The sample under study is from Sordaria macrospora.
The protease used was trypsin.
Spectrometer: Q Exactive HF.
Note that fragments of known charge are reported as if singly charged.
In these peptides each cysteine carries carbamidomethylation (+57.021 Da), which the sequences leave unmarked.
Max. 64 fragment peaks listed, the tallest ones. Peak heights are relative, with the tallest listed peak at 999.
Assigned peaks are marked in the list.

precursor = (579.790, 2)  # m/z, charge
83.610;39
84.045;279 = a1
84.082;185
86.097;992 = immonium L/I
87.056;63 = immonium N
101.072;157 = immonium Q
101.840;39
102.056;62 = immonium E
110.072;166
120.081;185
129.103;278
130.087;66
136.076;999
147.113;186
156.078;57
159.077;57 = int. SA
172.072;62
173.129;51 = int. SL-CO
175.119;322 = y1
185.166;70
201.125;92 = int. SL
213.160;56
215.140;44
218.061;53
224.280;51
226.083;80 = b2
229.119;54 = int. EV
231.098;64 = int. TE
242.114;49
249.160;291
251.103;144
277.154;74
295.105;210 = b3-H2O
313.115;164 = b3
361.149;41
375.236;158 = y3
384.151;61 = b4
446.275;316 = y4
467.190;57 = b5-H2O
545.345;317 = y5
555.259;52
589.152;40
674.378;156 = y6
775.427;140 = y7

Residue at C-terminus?
Arginine (R).

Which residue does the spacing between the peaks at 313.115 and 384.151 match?
Observed difference: 71.036. Matching residue: alanine (A). Residue mass: 71.037.

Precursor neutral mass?
Take the m/z, subtract 1.00728, multiply what remains by 2, and you get 1157.565 Da.

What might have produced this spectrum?
1. (-17.03)-QNSATEVASLR: firm, 99%

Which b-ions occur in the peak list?
b2, b3 and b4.

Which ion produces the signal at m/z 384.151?
At m/z 384.151: b4, corresponding to the first 4 residues (QNSA), charge 1+.